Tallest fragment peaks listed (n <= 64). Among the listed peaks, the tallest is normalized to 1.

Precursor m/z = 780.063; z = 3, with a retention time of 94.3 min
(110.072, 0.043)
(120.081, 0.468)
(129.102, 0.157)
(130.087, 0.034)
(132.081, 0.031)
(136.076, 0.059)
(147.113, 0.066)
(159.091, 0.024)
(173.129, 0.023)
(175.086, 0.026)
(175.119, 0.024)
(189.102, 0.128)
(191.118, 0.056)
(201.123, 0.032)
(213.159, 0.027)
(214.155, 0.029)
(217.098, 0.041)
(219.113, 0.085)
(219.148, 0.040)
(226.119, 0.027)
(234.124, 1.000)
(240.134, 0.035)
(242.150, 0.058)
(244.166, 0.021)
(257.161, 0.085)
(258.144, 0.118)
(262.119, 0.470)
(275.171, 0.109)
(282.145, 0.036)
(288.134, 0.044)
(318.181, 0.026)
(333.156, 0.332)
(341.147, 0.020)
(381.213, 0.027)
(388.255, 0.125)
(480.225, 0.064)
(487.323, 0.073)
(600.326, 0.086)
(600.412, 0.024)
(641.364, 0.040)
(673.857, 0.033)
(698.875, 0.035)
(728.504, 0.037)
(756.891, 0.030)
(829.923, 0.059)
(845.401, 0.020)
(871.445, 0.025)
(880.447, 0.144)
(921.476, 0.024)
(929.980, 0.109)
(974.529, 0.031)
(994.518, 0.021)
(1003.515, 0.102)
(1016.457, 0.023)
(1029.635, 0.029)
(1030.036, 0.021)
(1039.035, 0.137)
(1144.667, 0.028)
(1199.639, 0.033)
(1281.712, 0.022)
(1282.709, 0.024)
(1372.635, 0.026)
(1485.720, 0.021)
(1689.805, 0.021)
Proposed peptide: [Carbamidomethyl]-GFAFVTFDDHDSVDKIVIQK
Match confidence: favoured, 70%
Other candidates: none close
Neutral mass: 2337.167 Da
Annotation:
234.124	a2
262.119	b2
120.081	immonium F
333.156	b3
129.102	y1-H2O
880.447	y15²⁺
1039.035	y18²⁺
388.255	y3
258.144	y2-NH3
929.980	y16²⁺
275.171	y2
1003.515	y17²⁺
219.113	internal FA
257.161	y2-H2O
487.323	y4
147.113	y1
480.225	b4
829.923	y14²⁺
242.150	internal IQ
191.118	internal FA-CO
110.072	immonium H
641.364	y11²⁺
728.504	y6
698.875	y12²⁺
130.087	y1-NH3
201.123	internal VT
1029.635	y9
214.155	internal IQ-CO
1144.667	y10
213.159	internal IV
318.181	internal AFV
871.445	y15-H2O²⁺
600.412	y5
921.476	y16-NH3²⁺
1282.709	y11+i
173.129	internal VT-CO
1281.712	y11
244.166	y4²⁺
1030.036	y18-H2O²⁺
994.518	y17-H2O²⁺

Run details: Material from Homo sapiens was analysed. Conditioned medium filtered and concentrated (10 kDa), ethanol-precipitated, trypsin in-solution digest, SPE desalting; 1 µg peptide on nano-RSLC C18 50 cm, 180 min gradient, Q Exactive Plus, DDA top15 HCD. The sample: strain: LN308 glioblastoma cell line; material: conditioned medium (secretome); medium: serum-free DMEM; extract: ethanol-precipitated proteins, tryptic digest. Peptides were generated by digestion with trypsin. Fragment ions were generated by HCD.